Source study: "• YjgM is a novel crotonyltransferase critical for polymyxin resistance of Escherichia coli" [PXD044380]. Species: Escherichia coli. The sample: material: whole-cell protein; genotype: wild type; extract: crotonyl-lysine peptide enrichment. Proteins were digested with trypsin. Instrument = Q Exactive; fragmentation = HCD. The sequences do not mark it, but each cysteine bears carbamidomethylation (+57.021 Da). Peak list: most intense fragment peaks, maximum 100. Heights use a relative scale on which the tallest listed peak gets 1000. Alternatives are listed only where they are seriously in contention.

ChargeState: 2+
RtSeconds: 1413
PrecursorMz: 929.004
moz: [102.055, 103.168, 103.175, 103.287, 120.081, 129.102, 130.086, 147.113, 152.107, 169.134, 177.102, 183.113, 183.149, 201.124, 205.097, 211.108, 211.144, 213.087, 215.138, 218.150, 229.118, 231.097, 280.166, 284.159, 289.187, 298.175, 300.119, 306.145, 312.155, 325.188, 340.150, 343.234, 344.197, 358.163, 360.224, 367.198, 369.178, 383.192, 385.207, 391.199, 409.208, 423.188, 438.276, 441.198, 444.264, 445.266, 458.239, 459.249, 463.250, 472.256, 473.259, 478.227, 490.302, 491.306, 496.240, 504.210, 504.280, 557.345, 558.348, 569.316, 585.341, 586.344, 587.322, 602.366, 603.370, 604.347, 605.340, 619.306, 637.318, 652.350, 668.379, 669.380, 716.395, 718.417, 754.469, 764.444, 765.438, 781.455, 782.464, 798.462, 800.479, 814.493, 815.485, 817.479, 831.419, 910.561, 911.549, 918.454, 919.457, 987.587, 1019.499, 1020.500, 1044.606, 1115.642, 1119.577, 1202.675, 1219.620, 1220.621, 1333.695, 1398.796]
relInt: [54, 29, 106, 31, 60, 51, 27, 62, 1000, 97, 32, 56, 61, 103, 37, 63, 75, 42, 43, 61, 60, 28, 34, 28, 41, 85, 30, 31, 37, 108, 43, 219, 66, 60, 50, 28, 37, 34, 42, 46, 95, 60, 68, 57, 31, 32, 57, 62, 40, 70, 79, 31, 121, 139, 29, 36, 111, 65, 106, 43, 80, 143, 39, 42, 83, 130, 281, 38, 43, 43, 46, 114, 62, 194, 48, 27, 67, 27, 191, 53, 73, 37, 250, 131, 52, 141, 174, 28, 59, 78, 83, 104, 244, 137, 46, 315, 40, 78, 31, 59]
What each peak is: 147.113 y(1), 218.150 y(2), 289.187 y(3), 360.224 y(4), 504.280 y(6), 718.417 y(8), 817.479 y(9), 987.587 y(11), 1044.606 y(12), 1115.642 y(13), 1202.675 y(14), 1398.796 y(15), 229.118 b(2), 358.163 b(3), 129.102 y(1)-H2O, 130.086 y(1)-NH3, 211.108 b(2)-H2O, 340.150 b(3)-H2O, 441.198 b(4)-H2O, 637.318 b(5)-H2O, 102.055 a(1), 201.124 a(2), 367.198 internal TK(cr)S-H2O, 385.207 internal TK(cr)S
Putative IDs:
1) EVETK(cr)SAGGIVLTGSAAAK	0.99
Calculated mass: 1855.9891 Da
Share of listed intensity explained: 25%
Bonds covered: 14 of 18
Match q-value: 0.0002
Protein: Co-chaperonin GroES (groES, P0A6G1)
Position in protein: 16-34
Stretches of unproven order: E1-V2, G9-I10, L12-T13, G14-S15